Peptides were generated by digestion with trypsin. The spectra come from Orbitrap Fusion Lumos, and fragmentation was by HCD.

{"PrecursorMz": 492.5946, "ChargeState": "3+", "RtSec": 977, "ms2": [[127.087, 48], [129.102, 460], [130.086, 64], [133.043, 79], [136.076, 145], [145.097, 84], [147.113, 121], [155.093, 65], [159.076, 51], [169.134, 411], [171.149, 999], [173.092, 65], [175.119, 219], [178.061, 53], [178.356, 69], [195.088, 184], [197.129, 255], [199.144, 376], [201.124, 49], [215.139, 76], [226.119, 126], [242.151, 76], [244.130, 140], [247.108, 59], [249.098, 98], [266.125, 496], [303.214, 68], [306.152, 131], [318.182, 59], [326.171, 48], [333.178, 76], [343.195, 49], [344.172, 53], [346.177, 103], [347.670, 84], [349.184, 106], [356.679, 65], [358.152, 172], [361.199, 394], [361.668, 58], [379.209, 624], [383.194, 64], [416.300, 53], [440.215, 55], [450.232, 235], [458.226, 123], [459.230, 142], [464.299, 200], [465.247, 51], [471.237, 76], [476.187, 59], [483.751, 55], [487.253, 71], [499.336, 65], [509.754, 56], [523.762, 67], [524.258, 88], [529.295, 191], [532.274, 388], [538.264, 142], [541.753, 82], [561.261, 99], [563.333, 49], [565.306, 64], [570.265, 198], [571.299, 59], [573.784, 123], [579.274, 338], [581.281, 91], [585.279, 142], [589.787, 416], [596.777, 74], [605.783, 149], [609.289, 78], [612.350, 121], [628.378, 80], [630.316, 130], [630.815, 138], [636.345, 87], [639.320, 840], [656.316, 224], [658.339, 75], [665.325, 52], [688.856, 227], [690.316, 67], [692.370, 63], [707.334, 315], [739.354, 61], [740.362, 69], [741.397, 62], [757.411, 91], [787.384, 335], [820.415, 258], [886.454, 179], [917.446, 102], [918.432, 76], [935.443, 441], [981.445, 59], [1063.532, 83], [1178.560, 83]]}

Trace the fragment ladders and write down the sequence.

With a charge of 3+, the precursor at m/z 492.5946 amounts to 1474.762 Da as a neutral molecule.

y ions in order from the C-terminus, measured from water plus a proton (19.018):
y1 175.119: +156.101 = R
y3 349.184: +174.065 = maybe S + S
y4 450.232: +101.048 = T
y5 579.274: +129.042 = E
y6 707.334: +128.060 = Q
y7 820.415: +113.081 = L/I
y8 935.443: +115.028 = D
y9 1063.532: +128.089 = K
y10 1178.560: +115.028 = D
Going from the last y ion to the whole peptide (MH+): 297.21 = a stretch of undetermined residues

Reading, N- to C-terminus: [297.21 Da]DKDLQET[174.065 Da]R (unresolved stretches are given as masses). Leu and Ile weigh the same, so both are written L.

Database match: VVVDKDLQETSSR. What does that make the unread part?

297.21 Da is VVV, whose residues add up to 297.205.
174.065 Da is SS, whose residues add up to 174.064.
Total: 1474.763 Da calculated, 1474.762 Da from the precursor.

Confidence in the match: 99%
Assigned peaks: 175.12 = y1 +R, 349.18 = y3 +SS, 450.23 = y4 +T, 579.27 = y5 +E, 707.33 = y6 +Q, 820.42 = y7 +L, 935.44 = y8 +D, 1063.53 = y9 +K, 532.27 = y9++, 1178.56 = y10 +D, 589.79 = y10++, 639.32 = y11++ +V, 688.86 = y12++ +V, 199.14 = b2 +VV, 561.26 = y5-H2O, 523.76 = y9-NH3++, 630.32 = y11-H2O++, 171.15 = a2, 343.20 = int(VDK), 458.23 = int(VDKD), 630.82 = y11-H2O++ isotope
Another precursor seems to contribute: GHYLNATAGTC[Carbamidomethyl]EEM[Oxidation]IKR/4 at m/z 492.48, with 195.09 = b2, 303.21 = y2, 358.15 = b3, 416.30 = y3, 471.24 = b4, 563.33 = y4, 585.28 = b5, 656.32 = b6, 981.45 = y7